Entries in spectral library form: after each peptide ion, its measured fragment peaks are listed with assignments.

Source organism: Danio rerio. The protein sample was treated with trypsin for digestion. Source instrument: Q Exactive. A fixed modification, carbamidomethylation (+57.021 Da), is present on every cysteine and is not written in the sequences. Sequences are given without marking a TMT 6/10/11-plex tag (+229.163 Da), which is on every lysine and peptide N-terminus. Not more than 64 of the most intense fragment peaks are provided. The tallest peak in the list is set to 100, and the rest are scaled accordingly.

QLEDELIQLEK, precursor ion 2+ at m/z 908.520
143.497 -> I=11
186.099 -> I=11
186.464 -> I=11
230.170 -> I=100 intact tag
292.054 -> I=11
358.229 -> I=41 b1
376.276 -> I=38 y1
715.382 -> I=20 b4
844.423 -> I=46 b5
957.507 -> I=17 b6
1070.595 -> I=17 b7
Confidence: 99%

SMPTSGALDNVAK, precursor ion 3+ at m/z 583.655
187.979 -> I=14
230.171 -> I=74 intact tag
248.181 -> I=61
291.233 -> I=15
376.276 -> I=85 y1
447.313 -> I=100 y2
448.244 -> I=64 b2
546.381 -> I=17 y3
790.398 -> I=24 b6
861.434 -> I=18 b7
Confidence: 99%